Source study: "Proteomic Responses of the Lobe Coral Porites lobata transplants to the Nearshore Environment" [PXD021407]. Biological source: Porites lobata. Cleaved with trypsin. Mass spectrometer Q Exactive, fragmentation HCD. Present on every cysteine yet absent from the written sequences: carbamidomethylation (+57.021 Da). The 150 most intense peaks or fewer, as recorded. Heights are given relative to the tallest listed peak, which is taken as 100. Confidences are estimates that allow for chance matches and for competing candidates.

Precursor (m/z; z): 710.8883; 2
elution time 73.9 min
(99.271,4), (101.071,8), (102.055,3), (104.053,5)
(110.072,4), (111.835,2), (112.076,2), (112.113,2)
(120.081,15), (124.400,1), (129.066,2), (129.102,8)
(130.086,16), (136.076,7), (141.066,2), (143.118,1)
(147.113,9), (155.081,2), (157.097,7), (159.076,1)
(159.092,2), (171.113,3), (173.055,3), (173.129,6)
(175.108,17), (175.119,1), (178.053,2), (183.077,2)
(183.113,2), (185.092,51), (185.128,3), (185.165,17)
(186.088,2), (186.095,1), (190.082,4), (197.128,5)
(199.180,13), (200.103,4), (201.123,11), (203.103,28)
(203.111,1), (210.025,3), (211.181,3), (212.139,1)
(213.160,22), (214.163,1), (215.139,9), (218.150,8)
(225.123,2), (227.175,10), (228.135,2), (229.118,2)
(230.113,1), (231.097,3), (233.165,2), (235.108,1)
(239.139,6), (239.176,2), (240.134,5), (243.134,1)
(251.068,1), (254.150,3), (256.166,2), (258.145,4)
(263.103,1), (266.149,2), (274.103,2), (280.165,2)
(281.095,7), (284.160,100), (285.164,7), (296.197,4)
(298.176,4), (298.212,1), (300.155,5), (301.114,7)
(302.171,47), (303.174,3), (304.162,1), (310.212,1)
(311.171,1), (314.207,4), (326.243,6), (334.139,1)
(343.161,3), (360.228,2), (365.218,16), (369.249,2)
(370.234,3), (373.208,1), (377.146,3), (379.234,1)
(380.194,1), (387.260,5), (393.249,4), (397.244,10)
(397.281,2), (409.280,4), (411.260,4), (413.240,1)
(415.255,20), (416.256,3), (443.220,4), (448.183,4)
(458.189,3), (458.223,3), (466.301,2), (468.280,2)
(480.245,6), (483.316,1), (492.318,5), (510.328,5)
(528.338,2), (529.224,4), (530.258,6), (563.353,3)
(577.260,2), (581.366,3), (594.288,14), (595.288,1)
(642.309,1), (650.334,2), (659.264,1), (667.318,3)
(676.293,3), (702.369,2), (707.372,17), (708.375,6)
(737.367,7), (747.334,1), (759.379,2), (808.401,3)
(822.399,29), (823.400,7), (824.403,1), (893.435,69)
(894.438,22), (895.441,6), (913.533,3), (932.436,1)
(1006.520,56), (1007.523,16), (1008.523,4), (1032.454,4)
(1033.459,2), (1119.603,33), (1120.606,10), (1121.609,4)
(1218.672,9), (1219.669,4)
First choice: TTVLLADINDFAK, confident
PTMs: none | Molecular formula: C64H105N15O21 | Intensity explained: 76% | Backbone bonds with an ion: 11 of 12 | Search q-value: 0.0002 | Source protein: Uncharacterized protein (PLOB_00005044, A0ABN8QFP8) | Location: 83-95 | Measured neutral mass: 1419.762 Da | Order not shown by the fragments: none
Matched peaks:
imm(F)	120.081
y1-H2O	129.102
y1-NH3	130.086
y1	147.113
a2	175.108
b2-H2O	185.092
int LA	185.128
int VL-CO	185.165
int LL-CO	199.180
y2-NH3	201.123
b2	203.103
int VL	213.160
int VL+i	214.163
y2	218.150
int LL	227.175
int IN	228.135
int DI	229.118
int DF-CO	235.108
int DF	263.103
b3-H2O	284.160
b3-H2O+i	285.164
int TVL-H2O	296.197
int LLA	298.212
int LAD	300.155
b3	302.171
b3+i	303.174
int TVL	314.207
int VLL	326.243
int DFA	334.139
int DIN	343.161
y3	365.218
int NDF	377.146
a4	387.260
b4-H2O	397.244
int VLLA	397.281
int LLAD	413.240
b4	415.255
b4+i	416.256
int NDFA	448.183
int DIND	458.189
y4	480.245
b5-H2O	510.328
b5	528.338
y5-NH3	577.260
b6-H2O	581.366
y5	594.288
y5+i	595.288
precursor-NH3^2	702.369
y6	707.372
y6+i	708.375
y7	822.399
y7+i	823.400
y7+2i	824.403
y8	893.435
y8+i	894.438
y8+2i	895.441
y9	1006.520
y9+i	1007.523
y9+2i	1008.523
y10	1119.603
y10+i	1120.606
y10+2i	1121.609
y11	1218.672
y11+i	1219.669